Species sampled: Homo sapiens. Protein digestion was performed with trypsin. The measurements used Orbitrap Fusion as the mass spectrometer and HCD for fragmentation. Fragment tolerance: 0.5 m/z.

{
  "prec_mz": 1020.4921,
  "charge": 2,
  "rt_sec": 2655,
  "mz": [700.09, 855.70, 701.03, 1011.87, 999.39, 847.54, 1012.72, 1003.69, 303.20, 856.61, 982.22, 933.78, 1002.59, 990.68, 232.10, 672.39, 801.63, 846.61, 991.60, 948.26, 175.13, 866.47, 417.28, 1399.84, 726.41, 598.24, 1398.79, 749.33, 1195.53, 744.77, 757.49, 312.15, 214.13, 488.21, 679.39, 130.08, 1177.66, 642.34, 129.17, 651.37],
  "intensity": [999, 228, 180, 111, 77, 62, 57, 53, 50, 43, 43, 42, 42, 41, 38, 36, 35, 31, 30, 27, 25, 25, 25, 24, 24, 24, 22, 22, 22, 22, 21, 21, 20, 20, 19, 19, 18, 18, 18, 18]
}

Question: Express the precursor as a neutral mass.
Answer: Taking the proton mass 1.00728 off the m/z and then multiplying by 2 gives 2038.970 Da.

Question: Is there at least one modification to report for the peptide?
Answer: None to report.

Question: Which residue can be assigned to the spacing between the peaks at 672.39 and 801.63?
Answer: The peaks are 129.24 apart, matching glutamate (E) with residue mass 129.04.

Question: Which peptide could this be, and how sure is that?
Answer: SSGVPVDGFYTEEVRQGGR
Posterior probability: 99%

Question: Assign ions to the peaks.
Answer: y4 (417.28); y6 (672.39); y7 (801.63); y12 (1398.79); y12++ (700.09); y13++ (757.49); y15++ (855.70); b7 (642.34); y10-NH3 (1177.66); a4 (303.20); p-H2O++ (1011.87); y12 iso1 (1399.84)

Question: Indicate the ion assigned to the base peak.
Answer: m/z 700.09 corresponds to y12++, i.e. the last 12 residues (GFYTEEVRQGGR), charge 2+.

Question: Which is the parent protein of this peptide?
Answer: Cancer-related nucleoside-triphosphatase (NTPCR, Q9BSD7), residues 28 to 46.

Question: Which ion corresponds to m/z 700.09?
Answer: Peak m/z 700.09 -> y12++: the last 12 residues (GFYTEEVRQGGR), charge 2+.

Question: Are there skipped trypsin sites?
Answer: The enzyme failed to cut after R15, giving a count of 1.